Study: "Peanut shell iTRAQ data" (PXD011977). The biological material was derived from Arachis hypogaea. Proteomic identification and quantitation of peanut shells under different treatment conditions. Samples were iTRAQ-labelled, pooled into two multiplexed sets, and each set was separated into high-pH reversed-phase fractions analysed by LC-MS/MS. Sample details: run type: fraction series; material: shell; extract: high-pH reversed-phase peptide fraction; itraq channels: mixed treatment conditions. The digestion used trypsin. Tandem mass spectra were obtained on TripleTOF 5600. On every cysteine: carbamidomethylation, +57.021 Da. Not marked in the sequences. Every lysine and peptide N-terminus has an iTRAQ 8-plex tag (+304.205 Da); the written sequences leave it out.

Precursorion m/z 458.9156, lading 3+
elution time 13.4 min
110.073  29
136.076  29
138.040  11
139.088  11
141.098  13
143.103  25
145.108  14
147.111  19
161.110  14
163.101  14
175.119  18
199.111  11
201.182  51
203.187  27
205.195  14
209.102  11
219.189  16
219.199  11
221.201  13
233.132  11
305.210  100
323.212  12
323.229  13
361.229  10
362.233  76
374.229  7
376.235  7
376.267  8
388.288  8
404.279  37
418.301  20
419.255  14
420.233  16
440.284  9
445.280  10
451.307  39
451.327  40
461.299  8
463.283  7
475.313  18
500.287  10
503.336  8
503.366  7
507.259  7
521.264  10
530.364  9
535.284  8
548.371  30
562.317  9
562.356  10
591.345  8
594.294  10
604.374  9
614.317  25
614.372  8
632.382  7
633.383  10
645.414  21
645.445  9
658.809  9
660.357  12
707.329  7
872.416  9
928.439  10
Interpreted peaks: 175.119 y1 | 500.287 y4 | 614.317 y5 | 872.416 y7 | 404.279 b1 | 632.382 b3 | 614.372 b3-18 | 305.210 intact tag
Possible peptides:
- VVEENPIDR (highly likely)
Mods: only the fixed ones; Monoisotopic mass: 1373.7457 Da; Precursor mass error: -15.1 ppm; Matched intensity: 20%; Backbone bonds with an ion: 6 of 8; Residues whose order the peaks leave open: P6-D8